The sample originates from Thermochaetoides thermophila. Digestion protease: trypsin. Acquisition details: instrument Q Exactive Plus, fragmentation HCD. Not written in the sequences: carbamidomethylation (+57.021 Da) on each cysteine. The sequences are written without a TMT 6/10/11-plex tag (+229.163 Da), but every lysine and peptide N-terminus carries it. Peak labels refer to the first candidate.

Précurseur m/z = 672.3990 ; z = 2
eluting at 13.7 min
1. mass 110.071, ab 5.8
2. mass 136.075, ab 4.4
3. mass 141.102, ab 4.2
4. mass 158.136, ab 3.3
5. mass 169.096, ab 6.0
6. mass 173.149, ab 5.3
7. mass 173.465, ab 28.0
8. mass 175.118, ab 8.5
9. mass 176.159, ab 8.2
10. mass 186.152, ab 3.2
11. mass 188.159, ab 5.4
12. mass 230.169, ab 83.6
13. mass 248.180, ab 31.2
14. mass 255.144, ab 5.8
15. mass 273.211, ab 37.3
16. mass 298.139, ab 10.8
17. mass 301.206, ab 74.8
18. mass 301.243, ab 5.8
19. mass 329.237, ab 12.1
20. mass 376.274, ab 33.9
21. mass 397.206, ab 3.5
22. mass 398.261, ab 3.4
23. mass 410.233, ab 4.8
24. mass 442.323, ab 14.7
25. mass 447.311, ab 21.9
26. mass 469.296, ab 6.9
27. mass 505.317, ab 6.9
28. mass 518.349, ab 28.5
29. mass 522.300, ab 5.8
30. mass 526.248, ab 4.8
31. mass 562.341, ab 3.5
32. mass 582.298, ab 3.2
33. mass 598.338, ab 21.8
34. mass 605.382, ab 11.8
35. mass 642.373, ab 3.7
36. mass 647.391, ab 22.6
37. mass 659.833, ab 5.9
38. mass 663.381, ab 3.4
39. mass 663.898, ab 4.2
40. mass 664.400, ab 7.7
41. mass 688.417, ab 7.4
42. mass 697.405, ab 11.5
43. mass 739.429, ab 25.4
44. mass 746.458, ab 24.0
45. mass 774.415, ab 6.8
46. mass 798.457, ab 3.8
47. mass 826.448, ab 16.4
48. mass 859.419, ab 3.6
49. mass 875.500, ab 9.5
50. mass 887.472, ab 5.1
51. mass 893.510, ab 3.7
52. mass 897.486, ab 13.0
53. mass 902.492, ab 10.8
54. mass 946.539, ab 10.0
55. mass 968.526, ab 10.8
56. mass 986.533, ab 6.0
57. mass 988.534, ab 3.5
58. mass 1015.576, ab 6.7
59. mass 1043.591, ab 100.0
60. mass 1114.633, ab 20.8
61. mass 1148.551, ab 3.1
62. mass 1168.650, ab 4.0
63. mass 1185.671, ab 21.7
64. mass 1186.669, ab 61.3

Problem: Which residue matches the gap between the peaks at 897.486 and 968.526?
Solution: Spacing 71.040 -> alanine (A), residue mass 71.037.

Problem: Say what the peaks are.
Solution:
376.274  y1
447.311  y2
518.349  y3
647.391  y4
746.458  y5
875.500  y6
946.539  y7
1043.591  y8
522.300  y8++
301.206  b1
398.261  b2
469.296  b3
598.338  b4
697.405  b5
826.448  b6
897.486  b7
968.526  b8
273.211  a1
798.457  a6
141.102  internal PA-CO
169.096  internal PA
298.139  internal PAE
397.206  internal PAEV
526.248  internal PAEVE
230.169  tag ion

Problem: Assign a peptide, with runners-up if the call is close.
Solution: {"APAEVEAAK": 0.99}

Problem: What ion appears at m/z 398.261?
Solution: The peak at m/z 398.261 belongs to b2, i.e. the first 2 residues (AP), charge 1+.

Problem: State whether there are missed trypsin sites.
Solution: Missed cleavages: none.

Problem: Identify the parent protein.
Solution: Ring-like domain-containing protein (CTHT_0038160, G0S8A8, Chaetomium thermophilum), residues 356 to 364.